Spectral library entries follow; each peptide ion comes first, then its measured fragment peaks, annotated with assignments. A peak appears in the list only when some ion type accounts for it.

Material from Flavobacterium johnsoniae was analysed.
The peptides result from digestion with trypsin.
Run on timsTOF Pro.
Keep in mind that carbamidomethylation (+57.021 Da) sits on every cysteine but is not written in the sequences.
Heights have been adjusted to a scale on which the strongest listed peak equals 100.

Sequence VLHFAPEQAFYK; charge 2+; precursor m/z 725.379
285.13	4	int(HF)
310.18	1	y2
350.22	11	b3
356.17	6	int(HFA)
528.28	4	y4
568.33	19	b5
882.44	26	y7
953.47	18	y8
993.52	15	b9
1100.54	13	y9
1237.60	88	y10
1350.69	7	y11
1449.76	100	precursor
Confidence in the match: high

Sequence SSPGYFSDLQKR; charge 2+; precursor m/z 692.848
303.21	1	y2
431.28	2	y3
465.22	5	int(PGYF)
492.21	3	b5
519.77	2	y8-18^2
544.36	5	y4
597.31	2	y10-17^2
649.34	4	y11^2
659.39	2	y5
746.42	8	y6
893.48	14	y7
1056.53	5	y8
1096.56	1	y9-17
1113.56	8	y9
1210.61	100	y10
1384.69	38	precursor
Confidence in the match: high

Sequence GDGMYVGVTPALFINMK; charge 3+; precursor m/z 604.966
320.16	15	int(YVG)
375.17	19	y3-17
467.27	100	y8^2
505.27	23	y4
508.78	14	y9-18^2
586.83	15	y11-18^2
652.35	93	y5
662.26	31	b7-18
680.27	15	b7
765.43	28	y6
836.47	58	y7
869.43	15	y16-18^2
1034.58	22	y9
1048.48	55	b11
1190.68	23	y11
Confidence in the match: fairly high